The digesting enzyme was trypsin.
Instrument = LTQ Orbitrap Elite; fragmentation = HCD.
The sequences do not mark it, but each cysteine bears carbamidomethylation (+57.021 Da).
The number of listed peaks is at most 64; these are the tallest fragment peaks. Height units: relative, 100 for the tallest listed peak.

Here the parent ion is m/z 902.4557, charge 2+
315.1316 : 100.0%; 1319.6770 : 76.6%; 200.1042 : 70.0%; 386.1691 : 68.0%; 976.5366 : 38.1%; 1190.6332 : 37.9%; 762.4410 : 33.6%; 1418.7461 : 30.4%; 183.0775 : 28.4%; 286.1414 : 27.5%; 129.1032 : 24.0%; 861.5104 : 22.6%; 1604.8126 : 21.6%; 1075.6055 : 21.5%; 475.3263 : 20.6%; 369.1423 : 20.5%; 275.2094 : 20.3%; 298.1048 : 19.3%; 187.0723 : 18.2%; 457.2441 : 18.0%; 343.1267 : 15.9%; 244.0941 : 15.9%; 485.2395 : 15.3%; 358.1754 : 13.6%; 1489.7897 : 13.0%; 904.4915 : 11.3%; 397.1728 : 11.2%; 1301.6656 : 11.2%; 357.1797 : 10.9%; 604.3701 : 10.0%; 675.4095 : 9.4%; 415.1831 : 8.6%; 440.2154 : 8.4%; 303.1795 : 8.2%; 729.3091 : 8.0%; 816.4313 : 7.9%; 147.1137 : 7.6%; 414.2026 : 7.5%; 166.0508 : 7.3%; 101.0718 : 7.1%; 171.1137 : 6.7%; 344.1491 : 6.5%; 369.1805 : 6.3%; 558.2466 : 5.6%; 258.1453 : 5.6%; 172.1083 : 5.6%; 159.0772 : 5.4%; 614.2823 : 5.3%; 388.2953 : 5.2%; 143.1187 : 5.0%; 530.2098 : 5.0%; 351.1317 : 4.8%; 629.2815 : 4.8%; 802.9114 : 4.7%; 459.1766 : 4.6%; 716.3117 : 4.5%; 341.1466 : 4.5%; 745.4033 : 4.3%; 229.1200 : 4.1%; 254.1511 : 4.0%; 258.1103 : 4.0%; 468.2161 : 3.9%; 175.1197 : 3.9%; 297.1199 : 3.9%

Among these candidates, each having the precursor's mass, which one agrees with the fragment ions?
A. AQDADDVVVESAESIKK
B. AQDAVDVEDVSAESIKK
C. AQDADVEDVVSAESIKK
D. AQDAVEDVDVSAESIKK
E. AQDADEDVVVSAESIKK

AQDAVEDVDVSAESIKK, choice D. For the b and y ions, the match counts are 15 for A, 19 for B, 18 for C, 22 for D and 16 for E.

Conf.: 0.99
Ions assigned: 101.0718 imm Q, 129.1032 y1-H2O+, 143.1187 AV-CO internal, 147.1137 y1+, 159.0772 SA internal, 171.1137 AV internal, 172.1083 a2+, 183.0775 b2-NH3+, 187.0723 DA internal, 200.1042 b2+, 229.1200 VE internal, 244.0941 QD internal, 258.1453 VSA internal, 275.2094 y2+, 286.1414 DAV internal, 297.1199 b3-H2O+, 298.1048 b3-NH3+, 315.1316 b3+, 344.1491 VED internal, 358.1754 a4+, 369.1423 b4-NH3+, 386.1691 b4+, 388.2953 y3+, 414.2026 QDAV internal, 415.1831 DAVE internal, 457.2441 a5+, 459.1766 EDVD internal, 468.2161 b5-NH3+, 475.3263 y4+, 485.2395 b5+, 604.3701 y5+, 614.2823 b6+, 675.4095 y6+, 729.3091 b7+, 762.4410 y7+, 802.9114 y15++, 861.5104 y8+, 976.5366 y9+, 1075.6055 y10+, 1190.6332 y11+, 1301.6656 y12-H2O+, 1319.6770 y12+, 1418.7461 y13+, 1489.7897 y14+, 1604.8126 y15+